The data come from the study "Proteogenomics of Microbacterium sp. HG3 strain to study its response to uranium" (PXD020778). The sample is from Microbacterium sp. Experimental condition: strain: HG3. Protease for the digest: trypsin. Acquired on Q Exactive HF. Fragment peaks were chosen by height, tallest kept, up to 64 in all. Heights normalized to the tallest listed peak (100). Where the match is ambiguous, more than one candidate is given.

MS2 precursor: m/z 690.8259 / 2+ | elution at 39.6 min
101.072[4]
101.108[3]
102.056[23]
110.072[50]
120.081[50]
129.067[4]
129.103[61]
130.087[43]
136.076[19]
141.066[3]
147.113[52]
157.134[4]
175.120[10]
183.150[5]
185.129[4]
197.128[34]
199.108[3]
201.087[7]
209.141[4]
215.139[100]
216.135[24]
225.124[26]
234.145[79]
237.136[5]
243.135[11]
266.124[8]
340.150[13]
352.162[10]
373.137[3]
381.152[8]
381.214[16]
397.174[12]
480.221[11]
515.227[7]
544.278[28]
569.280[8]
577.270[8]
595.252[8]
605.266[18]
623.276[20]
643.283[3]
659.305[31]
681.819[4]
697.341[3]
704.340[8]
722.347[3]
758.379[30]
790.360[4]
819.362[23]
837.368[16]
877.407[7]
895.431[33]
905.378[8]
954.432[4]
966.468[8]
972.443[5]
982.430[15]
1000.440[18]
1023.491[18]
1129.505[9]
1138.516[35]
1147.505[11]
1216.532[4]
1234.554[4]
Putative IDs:
#1 ELDGAHVDYFSK (99%)
Calculated monoisotopic mass: 1379.6357 Da | Bond coverage: 10 of 11 | Neutral mass: 1379.637 Da | Order not fixed by the main ion series: E1-L2
Peak labels:
y1: 147.11
y2: 234.15
y3: 381.21
y4: 544.28
y5: 659.31
y6: 758.38
y7: 895.43
y8: 966.47
y9: 1023.49
y10: 1138.52
b2: 243.14
b6: 623.28
b7: 722.35
b8: 837.37
b9: 1000.44
b10: 1147.51
y1-H2O: 129.10
y1-NH3: 130.09
y2-H2O: 216.14
b2-H2O: 225.12
b3-H2O: 340.15
b4-H2O: 397.17
b6-H2O: 605.27
b7-H2O: 704.34
b8-H2O: 819.36
b9-H2O: 982.43
b10-H2O: 1129.51
b11-H2O: 1216.53
a1: 102.06
a2: 215.14
a9: 972.44
prec-H2O 2+: 681.82
int GA-CO: 101.07
int GA: 129.07
int HV-CO: 209.14
int HV: 237.14
int GAH: 266.12
int HVD: 352.16
int DGAH: 381.15
int HVDY: 515.23
imm(K): 101.11
imm(H): 110.07
imm(F): 120.08
imm(Y): 136.08